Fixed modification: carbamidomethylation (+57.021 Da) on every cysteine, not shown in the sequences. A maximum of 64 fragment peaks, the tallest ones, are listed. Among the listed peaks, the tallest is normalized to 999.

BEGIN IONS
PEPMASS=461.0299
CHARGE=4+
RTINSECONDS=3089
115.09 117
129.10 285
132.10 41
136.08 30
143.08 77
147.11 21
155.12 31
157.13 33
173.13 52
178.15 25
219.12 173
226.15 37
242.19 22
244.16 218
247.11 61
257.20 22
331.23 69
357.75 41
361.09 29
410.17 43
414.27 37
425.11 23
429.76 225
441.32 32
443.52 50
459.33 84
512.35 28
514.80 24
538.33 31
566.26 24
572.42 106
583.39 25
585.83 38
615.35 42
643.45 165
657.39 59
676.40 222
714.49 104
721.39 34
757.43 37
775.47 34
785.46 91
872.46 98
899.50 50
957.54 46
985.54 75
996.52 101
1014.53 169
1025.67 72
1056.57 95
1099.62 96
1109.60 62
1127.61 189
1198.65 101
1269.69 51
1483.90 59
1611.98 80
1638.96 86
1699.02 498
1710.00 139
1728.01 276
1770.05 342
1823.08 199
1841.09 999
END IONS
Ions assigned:
y1	132.10
y3	331.23
y4	459.33
y5	572.42
y6	643.45
y7	714.49
y7²⁺	357.75
y14	1483.90
y15	1611.98
y16	1699.02
y17	1770.05
b2	143.08
b10	1014.53
b11	1127.61
b12	1198.65
b13	1269.69
b16	1638.96
b17	1710.00
y4-H2O	441.32
b10-H2O	996.52
b11-H2O	1109.60
a2	115.09
a11	1099.62
precursor	1841.09
Best match: AASKERNGLSLAALKKAL
Conf.: 99%
Molecular formula: C80H145N25O24
Theoretical neutral mass: 1840.0894 Da
Bonds covered: 12 of 17
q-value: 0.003
From protein: Histone H1.5 (H1-5, P16401)
Residues: 52-69
Protein's organism: Homo sapiens
Residues whose order the peaks leave open: E5-S10

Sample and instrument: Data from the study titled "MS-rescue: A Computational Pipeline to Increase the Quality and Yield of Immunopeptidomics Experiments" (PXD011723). The biological source of the sample is Homo sapiens. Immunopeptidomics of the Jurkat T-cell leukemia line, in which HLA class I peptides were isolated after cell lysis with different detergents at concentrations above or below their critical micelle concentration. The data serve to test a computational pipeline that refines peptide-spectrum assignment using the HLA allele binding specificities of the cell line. Sample details: strain: Jurkat; material: cells; health: T-cell acute lymphoblastic leukemia; treatment: lysis with sodium deoxycholate; dose: 0.25% (w/v); extract: HLA class I immunoprecipitation (W6/32); fraction: pooled odd fractions. No protease digestion was performed before the peptides were measured. The experiment used Orbitrap Fusion Lumos as its mass spectrometer.